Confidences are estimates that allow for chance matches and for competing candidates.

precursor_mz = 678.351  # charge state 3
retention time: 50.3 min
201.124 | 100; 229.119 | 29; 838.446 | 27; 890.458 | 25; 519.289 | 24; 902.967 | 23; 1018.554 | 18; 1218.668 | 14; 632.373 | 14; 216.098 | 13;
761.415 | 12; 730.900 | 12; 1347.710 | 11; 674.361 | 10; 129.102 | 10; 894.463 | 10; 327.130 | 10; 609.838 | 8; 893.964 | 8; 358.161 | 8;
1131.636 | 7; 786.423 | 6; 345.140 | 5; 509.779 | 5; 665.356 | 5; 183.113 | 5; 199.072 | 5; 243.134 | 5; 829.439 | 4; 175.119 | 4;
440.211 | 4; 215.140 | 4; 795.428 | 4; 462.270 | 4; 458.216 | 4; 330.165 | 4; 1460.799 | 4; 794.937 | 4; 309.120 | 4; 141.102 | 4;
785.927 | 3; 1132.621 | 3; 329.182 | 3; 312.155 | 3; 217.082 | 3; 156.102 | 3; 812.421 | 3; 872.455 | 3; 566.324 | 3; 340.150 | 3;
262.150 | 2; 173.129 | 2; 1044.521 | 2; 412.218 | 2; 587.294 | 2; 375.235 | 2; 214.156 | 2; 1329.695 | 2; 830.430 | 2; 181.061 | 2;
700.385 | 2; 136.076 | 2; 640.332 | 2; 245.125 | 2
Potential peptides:
#1 DLESQIESLKEELGSLSR | almost certain
PTMs: none; Formula: C85H145N23O34; Calculated mass: 2032.0324 Da; Bond coverage: 16 of 17; From protein: Phakinin (BFSP2, Q13515); Species: Homo sapiens; Precursor neutral mass: 2032.031 Da; Specificity: one end was not made by the enzyme
Assignments:
m/z 175.119: y1
m/z 199.072: internal-ES-H2O
m/z 201.124: a2
m/z 215.140: internal-LE-CO
m/z 216.098: internal-SQ
m/z 217.082: internal-ES
m/z 229.119: b2
m/z 243.134: internal-LE
m/z 245.125: y2-NH3
m/z 262.150: y2
m/z 327.130: internal-ESQ-H2O
m/z 329.182: internal-SQI
m/z 330.165: a3
m/z 340.150: b3-H2O
m/z 345.140: internal-ESQ
m/z 358.161: b3
m/z 375.235: y3
m/z 462.270: y4
m/z 509.779: y9(2+)
m/z 519.289: y5
m/z 566.324: y10(2+)
m/z 609.838: y11(2+)
m/z 632.373: y6
m/z 665.356: y12-H2O(2+)
m/z 674.361: y12(2+)
m/z 730.900: y13(2+)
m/z 761.415: y7
m/z 785.927: y14-H2O(2+)
m/z 786.423: y14-NH3(2+)
m/z 794.937: y14(2+)
m/z 829.439: y15-H2O(2+)
m/z 838.446: y15(2+)
m/z 872.455: y8-H2O
m/z 890.458: y8
m/z 893.964: y16-H2O(2+)
m/z 894.463: y16-NH3(2+)
m/z 902.967: y16(2+)
m/z 1018.554: y9
m/z 1131.636: y10
m/z 1218.668: y11
m/z 1329.695: y12-H2O
m/z 1347.710: y12
m/z 1460.799: y13

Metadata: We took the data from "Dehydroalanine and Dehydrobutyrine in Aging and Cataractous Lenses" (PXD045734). The sample comes from Homo sapiens. Experimental condition: material: lens fiber cells; extract: urea-insoluble fraction. Cleavage enzyme: trypsin. Setup: Q Exactive, HCD.